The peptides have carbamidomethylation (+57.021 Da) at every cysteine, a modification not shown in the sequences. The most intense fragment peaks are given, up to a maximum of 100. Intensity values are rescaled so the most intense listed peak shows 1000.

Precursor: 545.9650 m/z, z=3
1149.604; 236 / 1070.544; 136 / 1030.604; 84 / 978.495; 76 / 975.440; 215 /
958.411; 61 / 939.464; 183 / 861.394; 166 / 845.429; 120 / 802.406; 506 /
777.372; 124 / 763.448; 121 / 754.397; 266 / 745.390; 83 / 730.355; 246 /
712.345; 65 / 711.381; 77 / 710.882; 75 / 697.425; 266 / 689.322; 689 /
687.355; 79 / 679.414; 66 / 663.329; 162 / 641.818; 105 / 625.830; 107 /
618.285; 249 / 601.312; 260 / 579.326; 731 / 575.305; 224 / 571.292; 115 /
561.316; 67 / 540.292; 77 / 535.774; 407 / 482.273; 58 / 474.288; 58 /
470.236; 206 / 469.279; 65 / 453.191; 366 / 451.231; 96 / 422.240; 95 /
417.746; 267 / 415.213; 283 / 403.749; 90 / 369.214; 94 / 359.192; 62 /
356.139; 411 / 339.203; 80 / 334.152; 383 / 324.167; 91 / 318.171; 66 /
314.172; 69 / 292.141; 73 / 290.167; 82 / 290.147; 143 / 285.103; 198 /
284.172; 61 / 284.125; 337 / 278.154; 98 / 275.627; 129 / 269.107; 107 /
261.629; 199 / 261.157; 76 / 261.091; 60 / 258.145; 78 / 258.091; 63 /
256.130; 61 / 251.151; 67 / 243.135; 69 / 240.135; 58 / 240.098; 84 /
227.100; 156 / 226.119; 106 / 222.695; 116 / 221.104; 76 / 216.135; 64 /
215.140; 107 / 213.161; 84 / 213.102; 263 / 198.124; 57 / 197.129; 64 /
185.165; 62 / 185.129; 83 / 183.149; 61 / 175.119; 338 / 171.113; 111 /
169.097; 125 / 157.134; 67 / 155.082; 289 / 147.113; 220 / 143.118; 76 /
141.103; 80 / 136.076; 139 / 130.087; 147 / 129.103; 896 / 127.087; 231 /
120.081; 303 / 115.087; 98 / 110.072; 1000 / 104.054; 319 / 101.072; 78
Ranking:
1) KSGLTPLHLAAQEDR | 0.99
PTMs: none
Molecular formula: C70H118N22O23
Theoretical neutral mass: 1634.8740 Da
Mass error: -0.5 ppm
Matched intensity: 33%
Bond coverage: 10 of 14
Protein's organism: Homo sapiens
Neutral mass: 1634.873 Da
Peak assignments: imm. Q (101.072), imm. H (110.072), y1 (175.119), b2-H2O (198.124), b2 (216.135), int SGL-H2O (240.135), b3-NH3 (256.130), int SGL (258.145), y2 (290.147), int SGLT (359.192), b4-NH3 (369.214), b8^2 (417.746), b5-H2O (469.279), y8^2 (470.236), b9^2 (474.288), precursor-NH3^3 (540.292), y10^2 (575.305), y5 (618.285), y11^2 (625.830), b7-H2O (679.414), y6 (689.322), b7 (697.425), y13^2 (710.882), y13^2 iso1 (711.381), y14-H2O^2 (745.390), y14^2 (754.397), y7 (802.406), y8 (939.464), y10 (1149.604)
Looks chimeric with: M[Oxidation]HAPPINMESVHMK (3+, m/z 546.59): y1 (147.113), y2 (278.154), b2 (285.103), b3 (356.139), y3 (415.213), b4 (453.191), y5 (601.312), b6 (663.329), y6 (730.355), b7 (777.372), y7 (861.394), y8 (975.440)

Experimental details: Species sampled: Homo sapiens. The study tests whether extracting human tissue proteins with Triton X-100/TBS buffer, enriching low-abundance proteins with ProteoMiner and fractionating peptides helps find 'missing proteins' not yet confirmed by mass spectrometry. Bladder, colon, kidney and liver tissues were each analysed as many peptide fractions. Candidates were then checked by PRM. Recorded for this sample: material: bladder tissue; method: LC-MS/MS, Q Exactive HF. Fragmentation technique: HCD.